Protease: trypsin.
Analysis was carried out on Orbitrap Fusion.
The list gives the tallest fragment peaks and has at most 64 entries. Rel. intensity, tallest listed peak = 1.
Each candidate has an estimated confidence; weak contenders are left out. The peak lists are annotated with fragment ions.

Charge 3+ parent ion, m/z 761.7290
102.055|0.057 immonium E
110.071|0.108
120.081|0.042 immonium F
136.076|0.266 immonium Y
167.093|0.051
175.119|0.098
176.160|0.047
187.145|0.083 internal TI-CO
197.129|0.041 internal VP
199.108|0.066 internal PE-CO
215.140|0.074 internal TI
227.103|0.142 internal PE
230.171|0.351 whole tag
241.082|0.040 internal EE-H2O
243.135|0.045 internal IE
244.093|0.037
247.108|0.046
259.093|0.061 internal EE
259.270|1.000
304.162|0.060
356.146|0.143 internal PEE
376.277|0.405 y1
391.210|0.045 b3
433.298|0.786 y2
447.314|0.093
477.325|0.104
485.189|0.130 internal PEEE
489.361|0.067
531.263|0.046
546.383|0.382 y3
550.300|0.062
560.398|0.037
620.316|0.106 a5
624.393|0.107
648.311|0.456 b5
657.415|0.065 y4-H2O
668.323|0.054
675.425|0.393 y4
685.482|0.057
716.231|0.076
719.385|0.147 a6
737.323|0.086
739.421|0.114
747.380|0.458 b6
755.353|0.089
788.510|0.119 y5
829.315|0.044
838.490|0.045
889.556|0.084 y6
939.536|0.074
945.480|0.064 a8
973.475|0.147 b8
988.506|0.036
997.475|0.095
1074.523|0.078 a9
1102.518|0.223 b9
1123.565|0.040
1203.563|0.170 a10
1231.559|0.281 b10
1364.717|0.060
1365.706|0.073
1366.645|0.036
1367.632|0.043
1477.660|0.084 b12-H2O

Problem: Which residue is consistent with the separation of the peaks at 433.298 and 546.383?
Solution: Taking the difference yields 113.085, in agreement with leucine or isoleucine (L/I), residue mass 113.084.

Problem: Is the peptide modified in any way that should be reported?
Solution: Yes. To be listed: a TMT 6/10/11-plex tag on K17.

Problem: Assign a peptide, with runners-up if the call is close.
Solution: SFRQEVPEEEYTIELGK(+229.16)
Estimated probability: 99%
Alternative assignments: none

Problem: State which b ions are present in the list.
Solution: b3, b5, b6, b8, b9 and b10.